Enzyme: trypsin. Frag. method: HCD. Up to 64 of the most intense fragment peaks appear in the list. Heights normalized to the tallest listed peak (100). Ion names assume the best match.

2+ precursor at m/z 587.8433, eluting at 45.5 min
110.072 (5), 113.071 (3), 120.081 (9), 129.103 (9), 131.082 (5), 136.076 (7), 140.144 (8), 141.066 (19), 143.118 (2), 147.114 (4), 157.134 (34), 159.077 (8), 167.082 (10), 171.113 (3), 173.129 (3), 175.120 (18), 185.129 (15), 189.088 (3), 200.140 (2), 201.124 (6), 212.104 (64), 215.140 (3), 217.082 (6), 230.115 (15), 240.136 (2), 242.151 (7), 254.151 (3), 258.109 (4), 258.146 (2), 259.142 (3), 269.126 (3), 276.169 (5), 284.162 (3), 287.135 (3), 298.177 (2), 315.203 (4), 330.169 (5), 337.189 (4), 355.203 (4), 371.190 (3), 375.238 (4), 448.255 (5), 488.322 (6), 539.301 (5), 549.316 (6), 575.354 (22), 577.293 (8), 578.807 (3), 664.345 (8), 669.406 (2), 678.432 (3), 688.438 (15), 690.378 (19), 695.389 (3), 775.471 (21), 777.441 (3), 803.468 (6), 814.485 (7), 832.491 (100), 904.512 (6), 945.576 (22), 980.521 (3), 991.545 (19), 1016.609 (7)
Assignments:
175.120  y1 +R
276.169  y2 +T
375.238  y3 +V
488.322  y4 +L
575.354  y5 +S
688.438  y6 +L
775.471  y7 +S
832.491  y8 +G
945.576  y9 +L
1016.609  y10 +A
159.077  b2 +GT
230.115  b3 +A
259.142  y2-NH3
814.485  y8-H2O
141.066  b2-H2O
212.104  b3-H2O
131.082  a2
143.118  internal LG-CO
157.134  internal AL-CO
171.113  internal LG
173.129  internal SL-CO
185.129  internal AL
201.124  internal SL
240.136  internal LGS-H2O
242.151  internal ALG
258.146  internal LGS
Best match: GTALGSLSLVTR (99%)
Modified residues: none | Molecular formula: C50H91N15O17 | Monoisotopic mass: 1173.6717 Da | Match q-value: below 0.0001 | Observed mass: 1173.672 Da